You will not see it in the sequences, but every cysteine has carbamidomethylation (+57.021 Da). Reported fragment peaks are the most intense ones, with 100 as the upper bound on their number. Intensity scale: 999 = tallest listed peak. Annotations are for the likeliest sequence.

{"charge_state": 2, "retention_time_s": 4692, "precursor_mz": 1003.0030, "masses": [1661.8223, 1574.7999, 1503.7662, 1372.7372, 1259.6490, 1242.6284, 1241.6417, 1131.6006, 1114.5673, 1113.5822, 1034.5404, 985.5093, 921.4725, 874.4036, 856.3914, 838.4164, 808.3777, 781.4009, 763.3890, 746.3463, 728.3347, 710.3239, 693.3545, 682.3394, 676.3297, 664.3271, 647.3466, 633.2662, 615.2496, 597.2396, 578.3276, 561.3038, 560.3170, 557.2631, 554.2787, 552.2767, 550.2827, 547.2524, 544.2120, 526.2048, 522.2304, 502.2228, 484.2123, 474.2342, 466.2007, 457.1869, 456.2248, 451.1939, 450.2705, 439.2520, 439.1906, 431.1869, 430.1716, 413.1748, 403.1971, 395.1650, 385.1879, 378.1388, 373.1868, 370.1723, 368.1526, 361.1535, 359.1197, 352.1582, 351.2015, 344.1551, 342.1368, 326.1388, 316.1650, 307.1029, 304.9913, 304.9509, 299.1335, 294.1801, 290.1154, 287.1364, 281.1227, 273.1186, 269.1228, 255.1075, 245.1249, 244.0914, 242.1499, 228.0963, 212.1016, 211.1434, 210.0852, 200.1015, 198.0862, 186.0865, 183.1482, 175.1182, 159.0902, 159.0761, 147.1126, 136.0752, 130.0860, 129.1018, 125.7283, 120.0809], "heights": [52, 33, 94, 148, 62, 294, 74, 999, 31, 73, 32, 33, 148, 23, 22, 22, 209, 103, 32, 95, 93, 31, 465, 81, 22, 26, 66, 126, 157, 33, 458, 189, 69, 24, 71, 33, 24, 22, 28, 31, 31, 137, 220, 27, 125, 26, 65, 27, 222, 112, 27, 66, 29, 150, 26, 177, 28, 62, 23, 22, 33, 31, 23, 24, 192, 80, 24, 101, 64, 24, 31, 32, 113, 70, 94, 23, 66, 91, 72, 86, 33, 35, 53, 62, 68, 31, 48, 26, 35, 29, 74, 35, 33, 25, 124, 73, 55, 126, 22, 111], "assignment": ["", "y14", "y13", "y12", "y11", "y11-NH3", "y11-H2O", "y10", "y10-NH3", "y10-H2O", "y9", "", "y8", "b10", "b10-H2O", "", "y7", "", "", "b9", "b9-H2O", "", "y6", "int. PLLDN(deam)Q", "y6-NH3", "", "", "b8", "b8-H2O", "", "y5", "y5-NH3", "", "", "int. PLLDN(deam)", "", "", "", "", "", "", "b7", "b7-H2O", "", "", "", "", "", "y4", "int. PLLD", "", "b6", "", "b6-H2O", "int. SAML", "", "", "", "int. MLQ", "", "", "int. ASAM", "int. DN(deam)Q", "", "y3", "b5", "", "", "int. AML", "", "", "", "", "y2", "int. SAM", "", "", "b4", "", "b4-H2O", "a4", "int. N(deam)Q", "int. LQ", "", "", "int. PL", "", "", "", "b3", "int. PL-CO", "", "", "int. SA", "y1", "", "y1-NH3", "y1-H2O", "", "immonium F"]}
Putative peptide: AGGSASAMLQPLLDN(deam)QVGFK, probability 99%
PTMs: deamidation on N15; Monoisotopic mass: 2003.9986 Da; Precursor error: -3.6 ppm; Intensity explained: 74%; Protein's organism: Mus musculus

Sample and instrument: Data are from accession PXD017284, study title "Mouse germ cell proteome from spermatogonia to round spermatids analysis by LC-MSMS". Sample: Mus musculus. Sample details: material: male germ cells; fraction: fraction 3. The sample was digested using trypsin. The mass spectrometer used was Q Exactive HF, with HCD as the fragmentation method.